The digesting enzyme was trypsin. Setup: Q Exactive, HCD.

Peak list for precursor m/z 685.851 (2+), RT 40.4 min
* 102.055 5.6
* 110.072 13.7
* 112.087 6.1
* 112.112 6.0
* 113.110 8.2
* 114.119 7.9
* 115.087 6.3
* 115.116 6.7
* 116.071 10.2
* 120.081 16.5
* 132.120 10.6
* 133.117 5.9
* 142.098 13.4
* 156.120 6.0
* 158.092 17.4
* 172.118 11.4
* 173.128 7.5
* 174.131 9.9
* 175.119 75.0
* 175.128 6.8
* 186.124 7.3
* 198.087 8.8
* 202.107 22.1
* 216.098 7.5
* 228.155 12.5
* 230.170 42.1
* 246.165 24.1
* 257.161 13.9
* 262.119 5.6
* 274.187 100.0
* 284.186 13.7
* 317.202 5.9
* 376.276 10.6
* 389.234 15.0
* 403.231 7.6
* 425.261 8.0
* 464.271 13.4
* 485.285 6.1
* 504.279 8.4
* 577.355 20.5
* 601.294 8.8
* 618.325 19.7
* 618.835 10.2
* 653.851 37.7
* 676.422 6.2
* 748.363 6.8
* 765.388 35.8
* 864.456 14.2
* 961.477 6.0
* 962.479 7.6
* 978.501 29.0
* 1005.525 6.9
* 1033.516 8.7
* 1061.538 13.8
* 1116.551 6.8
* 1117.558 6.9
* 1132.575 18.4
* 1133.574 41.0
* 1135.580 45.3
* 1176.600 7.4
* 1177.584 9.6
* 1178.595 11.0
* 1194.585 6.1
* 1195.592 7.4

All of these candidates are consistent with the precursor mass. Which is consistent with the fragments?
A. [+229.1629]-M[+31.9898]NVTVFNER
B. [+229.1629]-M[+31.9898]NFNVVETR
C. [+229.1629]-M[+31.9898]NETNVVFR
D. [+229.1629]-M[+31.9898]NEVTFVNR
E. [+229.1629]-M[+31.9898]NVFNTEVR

Option E. Matched b and y ions: 4 for A, 4 for B, 3 for C, 3 for D and 8 for E.

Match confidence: 0.90
Interpreted peaks: imm E at 102.055; imm R-NH3 at 112.087; imm F at 120.081; y1-NH3 at 158.092; y1 at 175.119; whole tag at 230.170; y2-NH3 at 257.161; y2 at 274.187; y3 at 403.231; y4 at 504.279; y5-NH3 at 601.294; y5 at 618.325; y6-NH3 at 748.363; y6 at 765.388; y7 at 864.456; y8-NH3 at 961.477; y8 at 978.501